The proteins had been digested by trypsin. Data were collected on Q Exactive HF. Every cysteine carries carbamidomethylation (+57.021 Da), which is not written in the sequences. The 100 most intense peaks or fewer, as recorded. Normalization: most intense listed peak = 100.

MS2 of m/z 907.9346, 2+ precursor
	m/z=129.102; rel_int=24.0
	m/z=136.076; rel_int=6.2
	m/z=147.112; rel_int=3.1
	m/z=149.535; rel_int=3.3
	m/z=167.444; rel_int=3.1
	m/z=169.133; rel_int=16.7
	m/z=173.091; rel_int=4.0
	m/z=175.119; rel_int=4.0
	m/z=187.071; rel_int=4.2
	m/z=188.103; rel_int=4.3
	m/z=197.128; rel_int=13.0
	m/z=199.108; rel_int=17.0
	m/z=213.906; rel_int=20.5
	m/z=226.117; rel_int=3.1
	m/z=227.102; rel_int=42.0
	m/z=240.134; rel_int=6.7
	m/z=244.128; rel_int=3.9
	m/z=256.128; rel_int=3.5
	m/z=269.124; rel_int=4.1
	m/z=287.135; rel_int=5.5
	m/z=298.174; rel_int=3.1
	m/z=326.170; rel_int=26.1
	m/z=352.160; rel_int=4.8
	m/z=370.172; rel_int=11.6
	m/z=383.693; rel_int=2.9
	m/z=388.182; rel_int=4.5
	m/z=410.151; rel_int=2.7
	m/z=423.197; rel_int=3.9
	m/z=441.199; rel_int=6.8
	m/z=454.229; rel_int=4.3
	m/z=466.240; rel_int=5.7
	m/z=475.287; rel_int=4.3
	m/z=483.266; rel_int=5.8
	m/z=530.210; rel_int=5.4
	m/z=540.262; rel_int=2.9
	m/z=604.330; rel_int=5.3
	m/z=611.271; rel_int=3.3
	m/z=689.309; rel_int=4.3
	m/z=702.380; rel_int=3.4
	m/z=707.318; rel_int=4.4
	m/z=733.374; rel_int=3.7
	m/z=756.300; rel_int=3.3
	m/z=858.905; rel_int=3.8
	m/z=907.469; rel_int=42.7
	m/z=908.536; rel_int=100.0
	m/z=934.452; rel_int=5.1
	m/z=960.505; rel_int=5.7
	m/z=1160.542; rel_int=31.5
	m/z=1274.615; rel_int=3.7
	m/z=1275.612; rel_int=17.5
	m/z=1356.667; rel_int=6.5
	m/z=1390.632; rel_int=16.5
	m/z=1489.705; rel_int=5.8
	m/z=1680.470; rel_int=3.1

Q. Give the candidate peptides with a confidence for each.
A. VPEVDGEEVQEEAEKK (0.99)

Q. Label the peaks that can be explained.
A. y1-H2O at 129.102, y1 at 147.112, a2 at 169.133, b2 at 197.128, a3 at 298.174, b3 at 326.170, internal-PEVD at 441.199, y4 at 475.287, b5 at 540.262, y5 at 604.330, y6 at 733.374, y8 at 960.505, y11 at 1275.612, y12 at 1390.632, y13 at 1489.705

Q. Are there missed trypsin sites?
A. 1 missed: after K15.

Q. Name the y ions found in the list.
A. y1, y4, y5, y6, y8, y11, y12 and y13.

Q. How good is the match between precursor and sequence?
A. The calculated value is m/z 907.9364, and the resulting error is -1.9 ppm.